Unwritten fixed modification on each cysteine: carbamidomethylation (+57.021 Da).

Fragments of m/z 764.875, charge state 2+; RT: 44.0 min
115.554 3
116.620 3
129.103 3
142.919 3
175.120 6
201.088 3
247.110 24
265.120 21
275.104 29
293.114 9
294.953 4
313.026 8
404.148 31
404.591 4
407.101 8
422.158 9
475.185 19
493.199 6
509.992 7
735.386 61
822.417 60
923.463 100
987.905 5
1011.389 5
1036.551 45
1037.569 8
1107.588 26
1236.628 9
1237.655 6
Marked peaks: 175.120: y1 +R, 735.386: y6, 822.417: y7 +S, 923.463: y8 +T, 1036.551: y9 +L, 1107.588: y10 +A, 1236.628: y11 +E, 293.114: b2 +EY, 422.158: b3 +E, 493.199: b4 +A, 275.104: b2-H2O, 404.148: b3-H2O, 475.185: b4-H2O, 265.120: a2, 201.088: internal EA
Proposed sequence: EYEALTSPQTSFR (very high)
Mods: none
Molecular formula: C67H101N17O24
Calculated monoisotopic mass: 1527.7205 Da
Explained intensity: 82%
Backbone bonds with an ion: 7 of 12
Precursor neutral mass: 1527.735 Da
Residues whose order the peaks leave open: E1-Y2, P8-F12

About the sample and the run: The sample was taken from Homo sapiens. Fragmentation by HCD.